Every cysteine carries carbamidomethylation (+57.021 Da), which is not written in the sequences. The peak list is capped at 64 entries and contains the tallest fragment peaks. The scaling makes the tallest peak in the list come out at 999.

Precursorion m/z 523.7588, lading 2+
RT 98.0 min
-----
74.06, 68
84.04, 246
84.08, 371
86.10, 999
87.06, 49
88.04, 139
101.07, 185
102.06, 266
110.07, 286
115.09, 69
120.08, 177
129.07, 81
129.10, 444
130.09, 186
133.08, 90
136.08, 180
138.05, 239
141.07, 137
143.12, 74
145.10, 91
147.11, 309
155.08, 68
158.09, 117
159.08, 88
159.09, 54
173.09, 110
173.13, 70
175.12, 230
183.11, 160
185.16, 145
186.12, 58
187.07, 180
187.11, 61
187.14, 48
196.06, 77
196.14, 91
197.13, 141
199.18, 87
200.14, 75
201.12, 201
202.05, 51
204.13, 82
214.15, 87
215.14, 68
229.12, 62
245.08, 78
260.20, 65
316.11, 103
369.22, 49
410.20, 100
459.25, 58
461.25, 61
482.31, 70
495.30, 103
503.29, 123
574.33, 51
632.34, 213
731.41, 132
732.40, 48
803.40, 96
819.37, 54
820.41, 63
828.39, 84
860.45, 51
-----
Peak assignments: 74.06 [imm T] | 84.04 [imm E-H2O] | 86.10 [imm L/I] | 87.06 [imm N] | 88.04 [imm D] | 102.06 [imm E] | 158.09 [y1-NH3] | 159.08 [a2] | 175.12 [y1] | 187.07 [b2] | 316.11 [b3] | 503.29 [y4] | 632.34 [y5] | 731.41 [y6] | 860.45 [y7]
Putative peptide: ADEVETNLR - 99%
Elemental formula: C42H71N13O18 | Bonds covered: 5 of 8 | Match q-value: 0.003 | From protein: Nuclear cap-binding protein subunit 3 (ncbp3, Q803E1) | Position in protein: 451-459 | Species: Danio rerio | Observed mass: 1045.503 Da | Residues the ladder does not order: A1-D2, T6-L8

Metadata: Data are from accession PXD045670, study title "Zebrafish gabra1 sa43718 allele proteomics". Sample organism: Danio rerio. Sample conditions: material: whole brain homogenate. Proteins were digested with trypsin. Which instrument? Q Exactive.